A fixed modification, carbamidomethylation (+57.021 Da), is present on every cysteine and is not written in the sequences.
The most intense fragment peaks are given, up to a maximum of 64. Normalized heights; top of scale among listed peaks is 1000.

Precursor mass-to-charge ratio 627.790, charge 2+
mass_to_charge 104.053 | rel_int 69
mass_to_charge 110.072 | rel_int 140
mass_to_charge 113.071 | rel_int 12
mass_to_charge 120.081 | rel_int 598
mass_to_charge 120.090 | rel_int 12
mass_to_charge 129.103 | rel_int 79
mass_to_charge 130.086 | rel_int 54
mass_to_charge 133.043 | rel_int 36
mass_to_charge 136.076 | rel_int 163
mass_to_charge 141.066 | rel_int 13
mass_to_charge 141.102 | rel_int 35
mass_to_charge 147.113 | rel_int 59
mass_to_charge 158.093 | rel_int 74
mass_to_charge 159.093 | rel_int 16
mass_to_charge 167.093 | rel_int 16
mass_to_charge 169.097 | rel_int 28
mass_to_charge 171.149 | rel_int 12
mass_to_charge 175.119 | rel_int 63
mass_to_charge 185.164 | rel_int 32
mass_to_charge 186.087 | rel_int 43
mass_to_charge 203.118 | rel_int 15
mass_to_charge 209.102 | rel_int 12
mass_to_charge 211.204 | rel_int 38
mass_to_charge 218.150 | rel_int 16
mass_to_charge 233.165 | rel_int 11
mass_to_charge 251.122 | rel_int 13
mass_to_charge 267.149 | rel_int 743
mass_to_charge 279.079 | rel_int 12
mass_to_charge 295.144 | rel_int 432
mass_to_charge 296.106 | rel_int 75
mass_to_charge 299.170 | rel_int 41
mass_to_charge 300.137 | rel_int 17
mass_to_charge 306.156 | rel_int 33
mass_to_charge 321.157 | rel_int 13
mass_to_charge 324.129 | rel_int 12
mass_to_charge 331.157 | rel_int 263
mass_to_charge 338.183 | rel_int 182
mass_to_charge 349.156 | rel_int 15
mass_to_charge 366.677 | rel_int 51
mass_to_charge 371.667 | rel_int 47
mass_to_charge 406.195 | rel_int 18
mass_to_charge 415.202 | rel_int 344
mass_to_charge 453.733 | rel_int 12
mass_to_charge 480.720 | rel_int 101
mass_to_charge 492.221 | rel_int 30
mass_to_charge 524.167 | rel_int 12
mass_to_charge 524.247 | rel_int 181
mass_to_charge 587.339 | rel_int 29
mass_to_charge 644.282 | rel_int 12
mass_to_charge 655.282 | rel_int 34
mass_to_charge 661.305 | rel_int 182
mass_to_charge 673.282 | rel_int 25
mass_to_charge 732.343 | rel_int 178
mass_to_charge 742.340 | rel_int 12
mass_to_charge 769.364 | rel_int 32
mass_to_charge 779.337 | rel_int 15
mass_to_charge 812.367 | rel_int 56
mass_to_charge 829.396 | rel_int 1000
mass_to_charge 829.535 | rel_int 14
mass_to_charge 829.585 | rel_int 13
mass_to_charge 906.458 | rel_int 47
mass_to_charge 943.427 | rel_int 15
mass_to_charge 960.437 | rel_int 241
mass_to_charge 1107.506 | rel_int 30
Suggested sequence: FFMPAHGEYR
Estimated confidence: confident, 99%
Mods: none; Elemental formula: C59H79N15O14S; Calculated monoisotopic mass: 1253.5652 Da; Share of listed intensity explained: 86%; Bond coverage: 8 of 9; Source protein: Ribonuclease J (rnj, Q18BF6); Neutral mass: 1253.565 Da; Order taken from the database: G7-E8
Annotation: Imm-M (104.053), Imm-H (110.072), Imm-F (120.081), Imm-Y (136.076), internal PA-CO (141.102), y1-NH3 (158.093), internal PA (169.097), y1 (175.119), internal AH (209.102), a2 (267.149), b2 (295.144), internal MPA (300.137), internal PAH (306.156), y2-NH3 (321.157), internal HGE (324.129), y5++ (331.157), y2 (338.183), y6++ (366.677), y7-H2O++ (406.195), y7++ (415.202), y8++ (480.720), internal PAHGE (492.221), y4 (524.247), y5-NH3 (644.282), internal PAHGEY (655.282), y5 (661.305), y6 (732.343), y7-NH3 (812.367), y7 (829.396), y8 (960.437), y9 (1107.506)

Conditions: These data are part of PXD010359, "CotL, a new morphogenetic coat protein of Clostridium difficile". Material from Clostridioides difficile 630 was analysed. The digest was prepared with trypsin. The peptide ions were fragmented by HCD; the mass spectrometer was Q Exactive HF.